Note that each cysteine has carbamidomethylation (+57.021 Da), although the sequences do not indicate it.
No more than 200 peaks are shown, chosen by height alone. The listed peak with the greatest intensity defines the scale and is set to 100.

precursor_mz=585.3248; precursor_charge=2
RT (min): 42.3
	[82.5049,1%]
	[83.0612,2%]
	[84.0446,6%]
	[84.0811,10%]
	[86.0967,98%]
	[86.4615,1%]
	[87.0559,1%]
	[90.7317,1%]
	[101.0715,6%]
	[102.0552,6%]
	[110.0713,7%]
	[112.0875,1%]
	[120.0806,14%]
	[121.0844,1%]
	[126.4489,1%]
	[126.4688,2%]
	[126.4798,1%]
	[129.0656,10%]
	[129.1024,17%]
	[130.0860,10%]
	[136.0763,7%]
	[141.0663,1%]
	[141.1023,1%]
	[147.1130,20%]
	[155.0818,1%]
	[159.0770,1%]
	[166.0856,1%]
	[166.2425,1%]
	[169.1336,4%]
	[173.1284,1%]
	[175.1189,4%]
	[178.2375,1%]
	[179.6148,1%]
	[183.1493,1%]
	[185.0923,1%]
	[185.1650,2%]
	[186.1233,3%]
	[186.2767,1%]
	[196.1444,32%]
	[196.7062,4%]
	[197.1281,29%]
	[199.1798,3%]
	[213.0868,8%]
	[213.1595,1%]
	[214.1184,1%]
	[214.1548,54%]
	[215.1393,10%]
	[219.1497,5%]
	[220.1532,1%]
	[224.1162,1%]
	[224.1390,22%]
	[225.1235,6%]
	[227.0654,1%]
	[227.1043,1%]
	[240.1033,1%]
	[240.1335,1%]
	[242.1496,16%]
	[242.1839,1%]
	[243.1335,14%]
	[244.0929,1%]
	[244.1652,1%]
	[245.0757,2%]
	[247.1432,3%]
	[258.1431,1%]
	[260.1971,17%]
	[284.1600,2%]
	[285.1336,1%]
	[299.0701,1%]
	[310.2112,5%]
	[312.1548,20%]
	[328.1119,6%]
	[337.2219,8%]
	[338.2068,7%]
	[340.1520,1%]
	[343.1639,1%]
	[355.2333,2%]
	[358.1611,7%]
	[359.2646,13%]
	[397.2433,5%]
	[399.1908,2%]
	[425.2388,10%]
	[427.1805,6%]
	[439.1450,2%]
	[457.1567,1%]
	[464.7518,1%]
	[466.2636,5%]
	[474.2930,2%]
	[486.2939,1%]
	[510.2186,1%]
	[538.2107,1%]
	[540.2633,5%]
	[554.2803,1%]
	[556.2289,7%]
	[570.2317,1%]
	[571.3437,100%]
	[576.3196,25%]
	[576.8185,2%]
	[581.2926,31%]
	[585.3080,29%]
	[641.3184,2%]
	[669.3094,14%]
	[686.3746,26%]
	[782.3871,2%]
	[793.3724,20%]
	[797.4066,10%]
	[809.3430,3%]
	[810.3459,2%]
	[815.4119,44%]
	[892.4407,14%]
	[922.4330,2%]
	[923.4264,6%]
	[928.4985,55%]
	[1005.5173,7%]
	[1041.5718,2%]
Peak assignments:
m/z 147.11: y(1)
m/z 260.20: y(2)
m/z 359.26: y(3)
m/z 474.29: y(4)
m/z 571.34: y(5)
m/z 686.37: y(6)
m/z 815.41: y(7)
m/z 928.50: y(8)
m/z 464.75: y(8)^2
m/z 1041.57: y(9)
m/z 242.15: b(2)
m/z 355.23: b(3)
m/z 129.10: y(1)-18
m/z 130.09: y(1)-17
m/z 242.18: y(2)-18
m/z 797.41: y(7)-18
m/z 224.14: b(2)-18
m/z 225.12: b(2)-17
m/z 337.22: b(3)-18
m/z 338.21: b(3)-17
m/z 466.26: b(4)-18
m/z 581.29: b(5)-18
m/z 793.37: b(7)-18
m/z 892.44: b(8)-18
m/z 1005.52: b(9)-18
m/z 101.07: a(1)
m/z 214.15: a(2)
m/z 576.32: precursor-18^2
m/z 185.09: internal DP-28
m/z 185.17: internal VI-28
m/z 213.09: internal DP
m/z 213.16: internal VI
m/z 215.14: internal IE-28
m/z 227.07: internal ED-18
m/z 243.13: internal IE
m/z 245.08: internal ED
m/z 312.15: internal PDV
m/z 328.11: internal DPD
m/z 340.15: internal IED-18
m/z 358.16: internal IED
m/z 425.24: internal PDVI
m/z 427.18: internal DPDV
m/z 457.16: internal EDPD
m/z 84.04: immonium E-18
m/z 84.08: immonium K-17
m/z 86.10: immonium L/I
m/z 102.06: immonium E
m/z 576.82: precursor-18^2 13C
Putative IDs: {"QIIEDPDVIK": 0.99}
PTMs: none
Molecular formula: C52H88N12O18
Monoisotopic mass: 1168.6340 Da
Share of listed intensity explained: 75%
Bonds covered: 9 of 9
From protein: 3'-5' exonuclease domain-containing protein (SMACR_02615, A0A8S9A3N0)

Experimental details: Sample: Sordaria macrospora. Conditions of this sample: strain: R19027 (wild type); genotype: wild type; genome: PRJNA391581; material: mycelium; time: 7 days; medium: BMM liquid medium; method: trypsin digestion, pH 8. The protease used was trypsin.